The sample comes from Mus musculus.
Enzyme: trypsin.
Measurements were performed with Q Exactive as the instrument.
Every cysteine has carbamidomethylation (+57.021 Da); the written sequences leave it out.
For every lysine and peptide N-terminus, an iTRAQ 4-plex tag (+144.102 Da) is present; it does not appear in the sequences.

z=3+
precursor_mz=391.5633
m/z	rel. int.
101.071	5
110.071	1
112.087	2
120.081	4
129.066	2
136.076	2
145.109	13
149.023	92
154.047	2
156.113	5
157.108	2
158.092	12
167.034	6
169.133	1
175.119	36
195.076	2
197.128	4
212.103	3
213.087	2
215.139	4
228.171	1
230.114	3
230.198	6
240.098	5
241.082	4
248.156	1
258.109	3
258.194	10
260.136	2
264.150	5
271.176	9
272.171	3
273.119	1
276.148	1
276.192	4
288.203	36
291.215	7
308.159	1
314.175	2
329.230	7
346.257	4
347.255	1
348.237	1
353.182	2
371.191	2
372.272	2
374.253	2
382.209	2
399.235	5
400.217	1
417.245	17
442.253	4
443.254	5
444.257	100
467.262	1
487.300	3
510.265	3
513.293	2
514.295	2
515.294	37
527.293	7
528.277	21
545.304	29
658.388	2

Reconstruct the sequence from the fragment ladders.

The neutral mass of the precursor (m/z 391.5633, 3+) is 1171.668 Da.

y ions read from the C-terminal end; the starting point is water plus a proton (19.018):
y1 175.119: +156.101 = R
y2 288.203: +113.084 = L/I
y3 417.245: +129.042 = E
y4 545.304: +128.059 = Q
y5 658.388: +113.084 = L/I
Gap between the last y ion and the whole peptide (MH+): 514.29 = an open gap

b series from the N-terminal end, starting value H+ (1.007):
b1 258.194: +257.187 = L/I with the terminal +144.10
b2 329.230: +71.036 = A
b3 444.257: +115.027 = D
b4 515.294: +71.037 = A

Calculated mass 1171.668 Da; matched peptide LADALQELR. Caveat: nothing in these steps tells L from I.

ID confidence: 99%
Peak labels: 175.119 -> y1 | 288.203 -> y2 | 417.245 -> y3 | 545.304 -> y4 | 658.388 -> y5 | 258.194 -> b1 | 329.230 -> b2 | 444.257 -> b3 | 515.294 -> b4 | 157.108 -> y1-H2O | 158.092 -> y1-NH3 | 271.176 -> y2-NH3 | 399.235 -> y3-H2O | 400.217 -> y3-NH3 | 527.293 -> y4-H2O | 528.277 -> y4-NH3 | 264.150 -> y4-H2O++ | 230.198 -> a1 | 487.300 -> a4 | 230.114 -> internal QE-CO | 240.098 -> internal QE-H2O | 258.109 -> internal QE | 353.182 -> internal LQE-H2O | 371.191 -> internal LQE | 101.071 -> Q immonium | 112.087 -> R-NH3 immonium | 145.109 -> intact tag